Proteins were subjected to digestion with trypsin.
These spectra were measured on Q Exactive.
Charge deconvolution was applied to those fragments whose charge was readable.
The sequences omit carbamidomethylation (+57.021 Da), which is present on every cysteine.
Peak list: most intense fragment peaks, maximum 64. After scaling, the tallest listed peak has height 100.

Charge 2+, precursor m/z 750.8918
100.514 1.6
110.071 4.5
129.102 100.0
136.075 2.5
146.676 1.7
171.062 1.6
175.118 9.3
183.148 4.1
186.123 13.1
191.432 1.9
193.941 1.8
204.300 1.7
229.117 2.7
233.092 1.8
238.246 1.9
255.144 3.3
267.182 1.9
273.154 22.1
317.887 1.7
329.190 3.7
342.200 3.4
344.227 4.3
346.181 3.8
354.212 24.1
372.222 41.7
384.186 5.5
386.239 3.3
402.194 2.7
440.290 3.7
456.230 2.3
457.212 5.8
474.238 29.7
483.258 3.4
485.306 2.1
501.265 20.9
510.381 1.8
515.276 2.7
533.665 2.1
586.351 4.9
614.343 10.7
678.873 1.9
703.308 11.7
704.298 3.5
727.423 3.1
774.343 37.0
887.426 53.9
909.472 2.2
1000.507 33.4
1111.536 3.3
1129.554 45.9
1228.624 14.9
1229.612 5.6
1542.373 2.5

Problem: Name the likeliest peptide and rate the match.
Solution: SGKVEILANDQGNR
Match probability: 99%

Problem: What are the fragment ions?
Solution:
175.118	y1
186.123	int GK
229.117	int VE
255.144	b3-H2O
273.154	b3
342.200	int VEI
344.227	a4
346.181	y3
354.212	b4-H2O
372.222	b4
456.230	y4-H2O
457.212	y4-NH3
474.238	y4
483.258	b5-H2O
501.265	b5
586.351	a6
614.343	b6
703.308	y6
727.423	b7
774.343	y7
887.426	y8
1000.507	y9
1111.536	y10-H2O
1129.554	y10
1228.624	y11

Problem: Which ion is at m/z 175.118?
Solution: What appears at m/z 175.118 is y1, namely the last residue (R), charge 1+.

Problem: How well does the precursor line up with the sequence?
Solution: Since the calculated m/z is 750.8919, the error works out to -0.1 ppm.

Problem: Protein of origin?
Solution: Endoplasmic reticulum chaperone BIP (DASC09_044940, A0AAV5QRU0, Saccharomycopsis crataegensis), residues 64 to 77.

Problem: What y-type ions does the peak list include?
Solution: y1, y3, y4, y6, y7, y8, y9, y10 and y11.